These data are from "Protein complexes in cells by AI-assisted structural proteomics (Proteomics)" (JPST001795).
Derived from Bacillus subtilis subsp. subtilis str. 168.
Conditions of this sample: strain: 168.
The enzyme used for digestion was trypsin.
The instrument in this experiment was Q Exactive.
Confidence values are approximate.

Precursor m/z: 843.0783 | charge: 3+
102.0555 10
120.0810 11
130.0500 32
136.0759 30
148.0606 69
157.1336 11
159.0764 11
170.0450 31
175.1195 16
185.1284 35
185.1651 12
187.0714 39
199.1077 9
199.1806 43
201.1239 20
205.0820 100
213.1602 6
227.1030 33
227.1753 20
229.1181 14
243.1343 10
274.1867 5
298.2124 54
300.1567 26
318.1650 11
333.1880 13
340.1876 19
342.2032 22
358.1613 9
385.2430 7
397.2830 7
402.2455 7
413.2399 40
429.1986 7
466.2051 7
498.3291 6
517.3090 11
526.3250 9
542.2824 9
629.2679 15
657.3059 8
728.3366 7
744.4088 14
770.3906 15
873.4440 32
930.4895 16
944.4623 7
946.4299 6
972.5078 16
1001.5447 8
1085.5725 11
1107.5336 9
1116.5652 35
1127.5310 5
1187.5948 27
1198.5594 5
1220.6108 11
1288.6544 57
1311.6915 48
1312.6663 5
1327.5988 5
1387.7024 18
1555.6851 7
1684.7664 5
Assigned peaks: {"148.0606": "y1 +E", "205.0820": "y2 +G", "318.1650": "y3 +L", "946.4299": "y8", "227.1753": "b2 +LI", "342.2032": "b3 +D", "413.2399": "b4 +A", "526.3250": "b5 +L", "770.3906": "b7 +ED", "130.0500": "y1-H2O", "187.0714": "y2-H2O", "300.1567": "y3-H2O", "1198.5594": "y21-H2O 2+", "199.1806": "a2", "385.2430": "a4", "498.3291": "a5", "358.1613": "int LED", "429.1986": "int DALE", "466.2051": "int HNVD", "102.0555": "imm E", "136.0759": "imm Y"}
Ranking:
* LIDALEDLEDVQQVYHNVDLGE (confidence 90%)
Chemical formula: C110H171N27O41
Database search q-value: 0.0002
Protein match: Probable transcriptional regulatory protein YeeI (yeeI, O31509)
Position in protein: 218-239
Organism: Bacillus subtilis
Precursor neutral mass: 2526.213 Da
Stretches of unproven order: E6-D7, L8-V14, Y15-D19